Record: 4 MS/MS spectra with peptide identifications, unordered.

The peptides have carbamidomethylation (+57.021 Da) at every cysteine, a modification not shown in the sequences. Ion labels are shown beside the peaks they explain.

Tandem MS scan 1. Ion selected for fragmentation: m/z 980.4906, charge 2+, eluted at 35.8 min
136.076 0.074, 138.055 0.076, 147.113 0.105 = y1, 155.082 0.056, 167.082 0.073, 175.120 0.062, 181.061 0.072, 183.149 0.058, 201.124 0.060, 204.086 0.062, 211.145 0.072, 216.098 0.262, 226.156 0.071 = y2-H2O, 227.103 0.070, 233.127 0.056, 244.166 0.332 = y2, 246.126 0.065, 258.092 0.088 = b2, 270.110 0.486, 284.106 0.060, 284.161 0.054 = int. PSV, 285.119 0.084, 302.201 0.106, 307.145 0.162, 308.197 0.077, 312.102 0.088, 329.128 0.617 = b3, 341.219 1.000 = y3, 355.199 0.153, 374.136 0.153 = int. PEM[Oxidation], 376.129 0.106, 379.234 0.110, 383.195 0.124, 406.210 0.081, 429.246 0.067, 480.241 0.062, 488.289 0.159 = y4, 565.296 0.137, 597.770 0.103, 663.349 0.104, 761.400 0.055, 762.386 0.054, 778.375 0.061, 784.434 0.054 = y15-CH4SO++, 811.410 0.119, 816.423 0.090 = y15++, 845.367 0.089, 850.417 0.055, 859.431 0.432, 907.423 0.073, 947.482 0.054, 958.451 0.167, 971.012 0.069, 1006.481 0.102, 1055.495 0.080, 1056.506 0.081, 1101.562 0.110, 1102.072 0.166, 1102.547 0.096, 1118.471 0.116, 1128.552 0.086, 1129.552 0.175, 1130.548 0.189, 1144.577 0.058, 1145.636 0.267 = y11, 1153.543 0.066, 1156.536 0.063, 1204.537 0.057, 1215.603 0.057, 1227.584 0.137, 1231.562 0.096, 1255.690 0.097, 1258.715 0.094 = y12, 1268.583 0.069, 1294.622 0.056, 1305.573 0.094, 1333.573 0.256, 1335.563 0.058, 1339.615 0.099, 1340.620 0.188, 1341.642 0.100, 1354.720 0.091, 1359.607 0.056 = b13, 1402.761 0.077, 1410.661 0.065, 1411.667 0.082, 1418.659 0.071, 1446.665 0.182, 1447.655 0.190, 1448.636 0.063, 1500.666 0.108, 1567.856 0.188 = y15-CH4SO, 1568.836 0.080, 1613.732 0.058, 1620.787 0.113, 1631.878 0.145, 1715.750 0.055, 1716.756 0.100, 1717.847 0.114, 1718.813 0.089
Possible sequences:
1) CPAPEM[Oxidation]LGGPSVFIFPPK (0.99)
Precursor error: +1.6 ppm
Backbone bonds with an ion: 9 of 17
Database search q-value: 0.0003

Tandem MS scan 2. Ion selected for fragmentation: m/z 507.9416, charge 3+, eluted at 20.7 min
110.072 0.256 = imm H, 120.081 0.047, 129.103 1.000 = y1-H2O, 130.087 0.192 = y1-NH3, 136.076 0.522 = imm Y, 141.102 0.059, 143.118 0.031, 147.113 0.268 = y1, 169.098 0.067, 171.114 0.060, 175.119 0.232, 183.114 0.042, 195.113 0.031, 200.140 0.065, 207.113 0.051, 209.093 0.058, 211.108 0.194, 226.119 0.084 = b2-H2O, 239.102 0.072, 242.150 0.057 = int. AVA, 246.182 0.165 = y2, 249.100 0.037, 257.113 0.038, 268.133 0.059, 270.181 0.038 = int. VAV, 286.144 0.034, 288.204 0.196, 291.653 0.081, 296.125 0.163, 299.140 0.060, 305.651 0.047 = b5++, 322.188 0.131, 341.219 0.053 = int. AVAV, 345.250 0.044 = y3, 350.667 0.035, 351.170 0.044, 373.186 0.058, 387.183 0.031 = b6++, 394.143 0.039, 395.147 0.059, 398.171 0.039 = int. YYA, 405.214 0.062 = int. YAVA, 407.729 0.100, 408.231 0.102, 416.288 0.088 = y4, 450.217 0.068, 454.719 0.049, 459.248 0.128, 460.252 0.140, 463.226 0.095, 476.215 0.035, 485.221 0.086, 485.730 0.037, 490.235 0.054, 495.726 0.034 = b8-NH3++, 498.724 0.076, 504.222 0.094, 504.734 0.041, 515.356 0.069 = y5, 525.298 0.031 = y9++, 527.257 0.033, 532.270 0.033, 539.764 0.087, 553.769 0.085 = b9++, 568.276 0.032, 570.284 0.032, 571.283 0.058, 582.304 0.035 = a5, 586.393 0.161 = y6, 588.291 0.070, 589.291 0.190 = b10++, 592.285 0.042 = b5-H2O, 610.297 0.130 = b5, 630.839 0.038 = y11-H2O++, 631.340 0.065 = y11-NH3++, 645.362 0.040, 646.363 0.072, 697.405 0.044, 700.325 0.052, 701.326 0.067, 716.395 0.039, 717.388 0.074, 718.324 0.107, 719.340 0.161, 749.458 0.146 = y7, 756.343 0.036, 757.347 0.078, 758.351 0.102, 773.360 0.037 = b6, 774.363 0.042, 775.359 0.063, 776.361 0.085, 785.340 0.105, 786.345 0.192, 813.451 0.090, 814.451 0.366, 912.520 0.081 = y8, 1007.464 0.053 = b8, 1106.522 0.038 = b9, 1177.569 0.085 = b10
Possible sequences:
1) DKQTHYYAVAVVK (0.99)
Precursor error: +2.8 ppm
Backbone bonds with an ion: 9 of 12
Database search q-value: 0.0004
Further peaks fit a co-eluting peptide: AKPALEDLR, 2+, precursor 506.79. Ions: y1 175.119, b2 200.140, y2 288.204, y4 532.270, y5 645.362, y6 716.395, y7 813.451

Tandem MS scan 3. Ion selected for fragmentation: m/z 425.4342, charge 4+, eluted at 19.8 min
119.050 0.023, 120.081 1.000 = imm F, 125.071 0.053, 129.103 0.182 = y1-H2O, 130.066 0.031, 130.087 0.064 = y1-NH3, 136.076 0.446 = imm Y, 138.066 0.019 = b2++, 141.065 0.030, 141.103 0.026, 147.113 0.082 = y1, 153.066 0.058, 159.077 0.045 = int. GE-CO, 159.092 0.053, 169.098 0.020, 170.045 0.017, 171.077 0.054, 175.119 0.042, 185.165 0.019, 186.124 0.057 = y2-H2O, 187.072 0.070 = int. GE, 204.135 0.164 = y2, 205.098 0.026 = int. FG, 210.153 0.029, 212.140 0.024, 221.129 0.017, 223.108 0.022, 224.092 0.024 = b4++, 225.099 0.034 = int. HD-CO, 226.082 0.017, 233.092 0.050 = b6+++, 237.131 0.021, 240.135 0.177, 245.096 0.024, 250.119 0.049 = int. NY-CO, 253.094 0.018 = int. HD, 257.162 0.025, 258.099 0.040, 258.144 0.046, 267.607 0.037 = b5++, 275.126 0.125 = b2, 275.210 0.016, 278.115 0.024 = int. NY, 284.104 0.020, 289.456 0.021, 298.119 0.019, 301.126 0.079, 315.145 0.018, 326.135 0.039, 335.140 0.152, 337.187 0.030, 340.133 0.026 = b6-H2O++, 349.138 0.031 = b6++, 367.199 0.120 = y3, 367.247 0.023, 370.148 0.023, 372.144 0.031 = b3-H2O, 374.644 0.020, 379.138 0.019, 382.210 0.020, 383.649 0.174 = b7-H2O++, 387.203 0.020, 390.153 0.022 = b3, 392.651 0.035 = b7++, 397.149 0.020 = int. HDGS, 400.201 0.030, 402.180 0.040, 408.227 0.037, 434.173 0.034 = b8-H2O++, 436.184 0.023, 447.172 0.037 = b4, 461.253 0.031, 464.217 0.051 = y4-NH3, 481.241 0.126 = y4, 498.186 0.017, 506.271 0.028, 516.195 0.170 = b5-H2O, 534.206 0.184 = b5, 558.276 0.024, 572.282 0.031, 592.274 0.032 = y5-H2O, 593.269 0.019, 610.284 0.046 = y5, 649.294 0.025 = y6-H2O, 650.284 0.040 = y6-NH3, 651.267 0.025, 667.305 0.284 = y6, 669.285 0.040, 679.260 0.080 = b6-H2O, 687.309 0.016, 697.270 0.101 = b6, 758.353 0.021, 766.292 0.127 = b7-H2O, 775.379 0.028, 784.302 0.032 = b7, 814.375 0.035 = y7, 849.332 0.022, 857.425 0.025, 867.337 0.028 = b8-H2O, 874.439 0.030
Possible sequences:
1) HHDGSYSTFGENYGK (0.99)
Precursor error: +0.4 ppm
Backbone bonds with an ion: 13 of 14
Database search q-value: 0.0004
Further peaks fit a co-eluting peptide: TYHVGEQWQK, 3+, precursor 425.88. Ions: b3 402.180, y3 461.253, b6 687.309, y6 775.379, y7 874.439

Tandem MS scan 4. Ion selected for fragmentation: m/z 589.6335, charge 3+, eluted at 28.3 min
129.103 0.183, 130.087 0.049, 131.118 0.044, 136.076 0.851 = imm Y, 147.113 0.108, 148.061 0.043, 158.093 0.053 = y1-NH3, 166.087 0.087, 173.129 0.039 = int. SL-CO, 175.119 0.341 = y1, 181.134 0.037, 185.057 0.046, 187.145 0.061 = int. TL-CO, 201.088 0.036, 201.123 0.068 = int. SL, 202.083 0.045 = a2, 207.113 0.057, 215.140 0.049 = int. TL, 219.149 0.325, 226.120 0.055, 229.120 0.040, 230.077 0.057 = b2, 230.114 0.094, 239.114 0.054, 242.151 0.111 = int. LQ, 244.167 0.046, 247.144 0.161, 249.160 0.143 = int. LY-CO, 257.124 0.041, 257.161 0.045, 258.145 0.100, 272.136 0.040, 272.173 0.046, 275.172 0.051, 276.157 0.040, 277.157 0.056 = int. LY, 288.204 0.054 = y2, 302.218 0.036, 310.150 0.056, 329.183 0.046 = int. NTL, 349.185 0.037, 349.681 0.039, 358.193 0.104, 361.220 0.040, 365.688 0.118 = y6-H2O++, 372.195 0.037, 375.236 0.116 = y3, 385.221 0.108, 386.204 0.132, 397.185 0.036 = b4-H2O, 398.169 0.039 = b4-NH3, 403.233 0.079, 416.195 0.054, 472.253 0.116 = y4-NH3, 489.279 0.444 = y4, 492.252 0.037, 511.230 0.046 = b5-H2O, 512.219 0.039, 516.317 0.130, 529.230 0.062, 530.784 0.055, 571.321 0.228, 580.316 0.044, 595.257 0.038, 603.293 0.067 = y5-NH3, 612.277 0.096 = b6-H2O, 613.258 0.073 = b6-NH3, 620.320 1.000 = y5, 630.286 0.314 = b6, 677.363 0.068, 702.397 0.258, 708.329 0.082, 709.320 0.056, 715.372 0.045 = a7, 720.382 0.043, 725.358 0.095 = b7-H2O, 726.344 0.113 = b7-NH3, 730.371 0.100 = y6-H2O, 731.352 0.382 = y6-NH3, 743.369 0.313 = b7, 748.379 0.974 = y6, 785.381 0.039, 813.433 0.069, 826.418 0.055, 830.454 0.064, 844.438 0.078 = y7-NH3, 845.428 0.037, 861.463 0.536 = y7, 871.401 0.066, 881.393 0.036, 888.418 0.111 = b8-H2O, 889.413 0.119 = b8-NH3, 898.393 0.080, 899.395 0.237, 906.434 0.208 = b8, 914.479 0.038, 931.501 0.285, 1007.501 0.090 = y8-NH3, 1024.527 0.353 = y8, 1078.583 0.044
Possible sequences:
1) DNGKNTLYLQMNSLR (0.99)
Precursor error: +0.3 ppm
Backbone bonds with an ion: 10 of 14
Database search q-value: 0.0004

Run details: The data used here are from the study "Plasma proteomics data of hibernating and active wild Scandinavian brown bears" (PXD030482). The sample was sourced from Ursus arctos arctos. The proteins were cleaved with trypsin. MS2 spectra: HCD, acquired on Q Exactive HF.